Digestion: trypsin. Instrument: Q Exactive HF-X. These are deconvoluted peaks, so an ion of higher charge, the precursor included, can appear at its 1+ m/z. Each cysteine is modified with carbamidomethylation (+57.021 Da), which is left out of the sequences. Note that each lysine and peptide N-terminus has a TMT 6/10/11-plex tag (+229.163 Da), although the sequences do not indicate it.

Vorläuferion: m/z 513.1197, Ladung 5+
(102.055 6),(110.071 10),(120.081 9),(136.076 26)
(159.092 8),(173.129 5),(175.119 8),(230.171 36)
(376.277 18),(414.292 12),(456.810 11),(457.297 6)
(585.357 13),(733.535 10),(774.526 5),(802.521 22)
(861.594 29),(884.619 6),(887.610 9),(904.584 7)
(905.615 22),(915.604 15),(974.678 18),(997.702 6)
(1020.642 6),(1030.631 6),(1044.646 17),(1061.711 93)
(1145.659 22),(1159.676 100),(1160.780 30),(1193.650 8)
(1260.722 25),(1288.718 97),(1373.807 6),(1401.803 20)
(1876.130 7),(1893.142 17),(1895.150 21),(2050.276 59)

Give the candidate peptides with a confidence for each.
SKQLEDELVSLQKK
ID confidence: near certain, 99%

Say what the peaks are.
102.055 -> imm E; 230.171 -> cleaved tag; 376.277 -> y1; 733.535 -> y2; 774.526 -> a3; 802.521 -> b3; 861.594 -> y3; 887.610 -> a4; 915.604 -> b4; 974.678 -> y4; 1044.646 -> b5; 1061.711 -> y5; 1159.676 -> b6; 1160.780 -> y6; 1260.722 -> a7; 1288.718 -> b7; 1373.807 -> a8; 1401.803 -> b8

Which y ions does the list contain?
y1, y2, y3, y4, y5 and y6.